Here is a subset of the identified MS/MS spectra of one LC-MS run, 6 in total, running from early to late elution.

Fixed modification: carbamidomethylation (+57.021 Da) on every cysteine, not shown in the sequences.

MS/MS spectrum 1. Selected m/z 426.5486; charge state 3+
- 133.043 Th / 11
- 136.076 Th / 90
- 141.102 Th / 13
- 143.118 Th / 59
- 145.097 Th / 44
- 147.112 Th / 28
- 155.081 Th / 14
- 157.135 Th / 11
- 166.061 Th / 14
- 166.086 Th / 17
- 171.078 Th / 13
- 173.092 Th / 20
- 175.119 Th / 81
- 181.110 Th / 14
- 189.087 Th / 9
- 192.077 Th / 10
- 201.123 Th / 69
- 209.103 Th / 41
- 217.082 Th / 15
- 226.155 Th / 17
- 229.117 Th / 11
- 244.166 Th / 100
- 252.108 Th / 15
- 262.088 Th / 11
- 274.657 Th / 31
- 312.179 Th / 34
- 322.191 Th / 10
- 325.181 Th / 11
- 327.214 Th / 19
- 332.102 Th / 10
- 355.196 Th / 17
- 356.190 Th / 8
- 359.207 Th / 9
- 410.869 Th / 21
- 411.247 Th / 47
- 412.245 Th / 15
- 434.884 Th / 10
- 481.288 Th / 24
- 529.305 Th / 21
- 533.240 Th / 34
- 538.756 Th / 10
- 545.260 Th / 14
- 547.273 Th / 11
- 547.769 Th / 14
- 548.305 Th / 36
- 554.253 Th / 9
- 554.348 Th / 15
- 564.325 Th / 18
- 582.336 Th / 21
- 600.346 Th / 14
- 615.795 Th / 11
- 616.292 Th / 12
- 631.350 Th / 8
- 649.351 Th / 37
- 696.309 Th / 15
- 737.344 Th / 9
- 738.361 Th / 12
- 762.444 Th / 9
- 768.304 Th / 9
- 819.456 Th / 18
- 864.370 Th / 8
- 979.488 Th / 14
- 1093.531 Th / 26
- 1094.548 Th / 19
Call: GIRPGTYCEPK (prob. 0.99)
Monoisotopic mass: 1276.6234 Da; Precursor error: +0.4 ppm; Observed mass: 1276.624 Da
Assignments: 133.04 -> C(cam) immonium, 136.08 -> Y immonium, 143.12 -> a(2)+, 147.11 -> y(1)+, 226.16 -> y(2)-H2O+, 244.17 -> y(2)+, 327.21 -> b(3)+, 355.20 -> y(3)-H2O+, 481.29 -> b(5)+, 533.24 -> y(4)+, 545.26 -> y(9)-H2O++, 564.33 -> b(6)-H2O+, 582.34 -> b(6)+, 696.31 -> y(5)+

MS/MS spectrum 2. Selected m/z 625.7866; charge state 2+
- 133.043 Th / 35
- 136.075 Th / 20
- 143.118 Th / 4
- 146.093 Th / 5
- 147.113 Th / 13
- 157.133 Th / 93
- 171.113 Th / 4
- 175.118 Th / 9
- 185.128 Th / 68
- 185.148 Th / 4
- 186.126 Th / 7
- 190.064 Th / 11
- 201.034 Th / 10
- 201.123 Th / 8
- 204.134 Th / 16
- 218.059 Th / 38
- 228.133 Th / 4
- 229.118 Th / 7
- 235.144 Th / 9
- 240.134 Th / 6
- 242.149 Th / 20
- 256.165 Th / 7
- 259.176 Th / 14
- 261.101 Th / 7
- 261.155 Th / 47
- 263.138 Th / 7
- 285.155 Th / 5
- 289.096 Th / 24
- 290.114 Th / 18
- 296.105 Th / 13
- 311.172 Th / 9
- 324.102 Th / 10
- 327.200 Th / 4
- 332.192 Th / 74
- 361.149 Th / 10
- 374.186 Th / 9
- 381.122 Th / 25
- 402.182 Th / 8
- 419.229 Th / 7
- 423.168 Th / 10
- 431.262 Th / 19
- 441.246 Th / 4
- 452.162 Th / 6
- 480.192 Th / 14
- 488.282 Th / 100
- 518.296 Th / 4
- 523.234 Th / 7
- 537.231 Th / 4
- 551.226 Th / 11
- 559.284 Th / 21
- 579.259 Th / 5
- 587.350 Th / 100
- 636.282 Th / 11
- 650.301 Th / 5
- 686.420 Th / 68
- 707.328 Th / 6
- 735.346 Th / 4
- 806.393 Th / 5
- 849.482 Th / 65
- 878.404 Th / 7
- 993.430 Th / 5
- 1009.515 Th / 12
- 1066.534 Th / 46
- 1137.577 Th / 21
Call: GSLDGFDPTGER (prob. 0.90)
Monoisotopic mass: 1249.5575 Da; Precursor error: +0.9 ppm; Observed mass: 1249.559 Da
Assignments: 175.12 -> y(1)+, 240.13 -> b(3)-H2O+, 402.18 -> y(7)-H2O++, 559.28 -> y(5)+, 878.40 -> y(8)+, 993.43 -> y(9)+
Apparently also in the isolation window: LAGCYVVGVAGGK [z=2] - 147.11 -> y(1)+, 185.13 -> b(2)+, 204.13 -> y(2)+, 242.15 -> b(3)+, 261.16 -> y(3)+, 332.19 -> y(4)+, 431.26 -> y(5)+, 488.28 -> y(6)+, 587.35 -> y(7)+, 686.42 -> y(8)+, 849.48 -> y(9)+, 1009.52 -> y(10)+, 1066.53 -> y(11)+, 1137.58 -> y(12)+

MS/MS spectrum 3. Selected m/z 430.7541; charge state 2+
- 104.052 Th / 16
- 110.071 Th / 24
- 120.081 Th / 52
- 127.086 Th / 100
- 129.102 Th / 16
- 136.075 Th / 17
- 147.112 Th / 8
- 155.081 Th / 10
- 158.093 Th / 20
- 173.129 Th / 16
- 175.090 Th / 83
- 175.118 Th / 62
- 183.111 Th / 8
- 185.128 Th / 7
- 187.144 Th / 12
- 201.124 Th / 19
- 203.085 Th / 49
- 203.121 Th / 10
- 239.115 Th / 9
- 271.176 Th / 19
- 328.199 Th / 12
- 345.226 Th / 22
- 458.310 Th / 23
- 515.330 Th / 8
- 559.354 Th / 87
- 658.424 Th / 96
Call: AMVTIGLR (prob. 0.99)
Monoisotopic mass: 859.4950 Da; Precursor error: -1.5 ppm; Observed mass: 859.494 Da
Assignments: 104.05 -> M immonium, 158.09 -> y(1)-NH3+, 173.13 -> internal-VT-CO, 175.09 -> a(2)+, 175.12 -> y(1)+, 183.11 -> internal-VT-H2O, 201.12 -> internal-VT, 203.09 -> b(2)+, 271.18 -> y(2)-NH3+, 328.20 -> y(3)-NH3+, 345.23 -> y(3)+, 458.31 -> y(4)+, 559.35 -> y(5)+, 658.42 -> y(6)+

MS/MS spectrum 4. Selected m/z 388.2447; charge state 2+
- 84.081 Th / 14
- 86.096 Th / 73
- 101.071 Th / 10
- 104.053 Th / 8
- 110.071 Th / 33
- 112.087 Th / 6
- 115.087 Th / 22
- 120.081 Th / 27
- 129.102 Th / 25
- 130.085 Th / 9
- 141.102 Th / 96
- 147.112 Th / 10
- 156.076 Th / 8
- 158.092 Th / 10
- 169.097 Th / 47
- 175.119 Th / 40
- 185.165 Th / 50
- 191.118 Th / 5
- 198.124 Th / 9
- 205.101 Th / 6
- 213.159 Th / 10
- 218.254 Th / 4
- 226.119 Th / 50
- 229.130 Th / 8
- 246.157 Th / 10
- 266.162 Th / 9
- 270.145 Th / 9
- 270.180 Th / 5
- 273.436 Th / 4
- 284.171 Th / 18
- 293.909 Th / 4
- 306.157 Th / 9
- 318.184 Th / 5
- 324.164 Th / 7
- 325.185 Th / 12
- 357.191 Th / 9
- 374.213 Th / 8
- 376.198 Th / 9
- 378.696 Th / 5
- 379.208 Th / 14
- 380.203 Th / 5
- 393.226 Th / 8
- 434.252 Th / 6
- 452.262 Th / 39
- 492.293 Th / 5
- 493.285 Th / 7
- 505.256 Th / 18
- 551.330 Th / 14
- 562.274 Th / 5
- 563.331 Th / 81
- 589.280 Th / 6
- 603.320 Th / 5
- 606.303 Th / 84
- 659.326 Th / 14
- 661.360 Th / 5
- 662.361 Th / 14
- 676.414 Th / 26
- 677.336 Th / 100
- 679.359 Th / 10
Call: VLGIFAR (prob. 0.99)
Monoisotopic mass: 774.4752 Da; Precursor error: -0.5 ppm; Observed mass: 774.475 Da
Assignments: 86.10 -> L/I immonium, 112.09 -> R-NH3 immonium, 120.08 -> F immonium, 158.09 -> y(1)-NH3+, 175.12 -> y(1)+, 185.17 -> a(2)+, 213.16 -> b(2)+, 229.13 -> y(2)-NH3+, 246.16 -> y(2)+, 270.18 -> b(3)+, 376.20 -> y(3)-NH3+, 393.23 -> y(3)+, 563.33 -> y(5)+, 676.41 -> y(6)+

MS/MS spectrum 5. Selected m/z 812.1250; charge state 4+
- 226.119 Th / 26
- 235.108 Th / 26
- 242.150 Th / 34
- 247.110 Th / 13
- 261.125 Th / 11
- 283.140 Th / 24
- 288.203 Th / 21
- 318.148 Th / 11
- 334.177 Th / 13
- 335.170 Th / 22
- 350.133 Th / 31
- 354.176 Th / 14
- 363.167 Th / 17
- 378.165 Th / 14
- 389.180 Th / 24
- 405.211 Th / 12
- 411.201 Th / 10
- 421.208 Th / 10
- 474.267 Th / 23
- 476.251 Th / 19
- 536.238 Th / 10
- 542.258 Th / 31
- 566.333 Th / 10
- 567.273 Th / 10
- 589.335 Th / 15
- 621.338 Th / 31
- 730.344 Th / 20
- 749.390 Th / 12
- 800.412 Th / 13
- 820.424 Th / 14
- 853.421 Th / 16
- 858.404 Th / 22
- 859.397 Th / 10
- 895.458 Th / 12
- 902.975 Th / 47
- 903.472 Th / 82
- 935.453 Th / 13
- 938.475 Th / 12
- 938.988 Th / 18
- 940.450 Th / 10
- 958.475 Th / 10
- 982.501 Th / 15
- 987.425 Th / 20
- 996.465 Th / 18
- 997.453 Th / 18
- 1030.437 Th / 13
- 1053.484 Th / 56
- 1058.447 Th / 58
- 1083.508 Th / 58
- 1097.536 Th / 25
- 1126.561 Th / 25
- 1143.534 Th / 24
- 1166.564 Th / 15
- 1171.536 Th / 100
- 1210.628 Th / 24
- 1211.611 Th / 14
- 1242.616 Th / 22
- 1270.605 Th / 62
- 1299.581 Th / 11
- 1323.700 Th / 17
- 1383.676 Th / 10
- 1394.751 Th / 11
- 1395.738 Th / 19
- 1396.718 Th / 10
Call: AYDVSFSLGDGLRPGCIADSNDDAQFGELR (prob. 0.90)
Monoisotopic mass: 3244.4731 Da; Precursor error: -0.7 ppm; Observed mass: 3244.471 Da
Assignments: 235.11 -> b(2)+, 288.20 -> y(2)+, 350.13 -> b(3)+, 474.27 -> y(4)+, 536.24 -> b(5)+, 621.34 -> y(5)+, 749.39 -> y(6)+, 820.42 -> y(7)+, 935.45 -> y(8)+, 940.45 -> b(9)+
Apparently also in the isolation window: GALM(+15.99)VAAPGQQALLDEHWEILR [z=3] - 242.15 -> b(3)+, 1097.54 -> y(8)+, 1210.63 -> y(9)+, 1323.70 -> y(10)+, 1394.75 -> y(11)+

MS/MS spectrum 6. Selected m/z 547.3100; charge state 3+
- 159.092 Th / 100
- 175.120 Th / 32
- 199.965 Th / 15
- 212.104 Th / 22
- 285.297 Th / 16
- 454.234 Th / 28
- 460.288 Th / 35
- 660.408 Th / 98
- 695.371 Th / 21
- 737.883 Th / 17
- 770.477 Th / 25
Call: NPELLQWVSLATLR (prob. 0.90)
Monoisotopic mass: 1638.9093 Da; Precursor error: -0.7 ppm; Observed mass: 1638.908 Da
Assignments: 159.09 -> W immonium, 175.12 -> y(1)+, 212.10 -> b(2)+, 454.23 -> b(4)+, 460.29 -> y(4)+, 660.41 -> y(6)+, 695.37 -> b(6)+

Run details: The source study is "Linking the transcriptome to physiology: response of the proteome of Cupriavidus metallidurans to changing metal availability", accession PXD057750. Sample origin: Cupriavidus metallidurans CH34. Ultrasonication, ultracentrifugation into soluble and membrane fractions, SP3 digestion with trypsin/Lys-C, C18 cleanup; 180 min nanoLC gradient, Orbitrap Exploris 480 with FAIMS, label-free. Sample details: medium: Tris-buffered mineral salt medium with sodium gluconate. The peptides result from digestion with trypsin. These are HCD spectra acquired on Orbitrap Exploris 480.